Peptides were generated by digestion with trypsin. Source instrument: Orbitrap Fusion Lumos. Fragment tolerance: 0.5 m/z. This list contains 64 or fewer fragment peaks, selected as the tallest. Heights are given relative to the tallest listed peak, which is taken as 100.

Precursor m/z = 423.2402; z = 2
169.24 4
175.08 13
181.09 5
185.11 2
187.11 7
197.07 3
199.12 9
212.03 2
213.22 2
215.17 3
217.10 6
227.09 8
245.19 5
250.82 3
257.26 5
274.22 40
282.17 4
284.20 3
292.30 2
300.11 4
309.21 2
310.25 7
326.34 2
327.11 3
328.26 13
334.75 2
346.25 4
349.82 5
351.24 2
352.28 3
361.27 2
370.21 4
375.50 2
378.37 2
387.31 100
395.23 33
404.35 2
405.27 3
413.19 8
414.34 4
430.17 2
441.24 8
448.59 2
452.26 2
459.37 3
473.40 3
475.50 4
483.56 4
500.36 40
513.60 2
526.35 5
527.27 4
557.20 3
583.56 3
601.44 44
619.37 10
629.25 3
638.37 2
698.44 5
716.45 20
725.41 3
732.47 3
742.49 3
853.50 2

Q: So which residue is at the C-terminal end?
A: R, that is, arginine.

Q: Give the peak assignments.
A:
- y1, 175.08
- y2, 274.22
- y3, 387.31
- y4, 500.36
- y5, 601.44
- y6, 716.45
- b2, 245.19
- b3, 346.25
- b4, 459.37
- y6-H2O, 698.44
- b2-H2O, 227.09
- b3-H2O, 328.26
- b4-H2O, 441.24
- a2, 217.10

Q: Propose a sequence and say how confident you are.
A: EDTLIVR
ID confidence: confident

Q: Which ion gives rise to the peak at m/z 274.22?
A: That's y2 at m/z 274.22, in other words the last 2 residues (VR), charge 1+.

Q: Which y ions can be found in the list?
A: y1, y2, y3, y4, y5 and y6.

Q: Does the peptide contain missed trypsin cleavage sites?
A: No site was missed.

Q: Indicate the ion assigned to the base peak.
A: m/z 387.31, ion y3, the last 3 residues (IVR), charge 1+.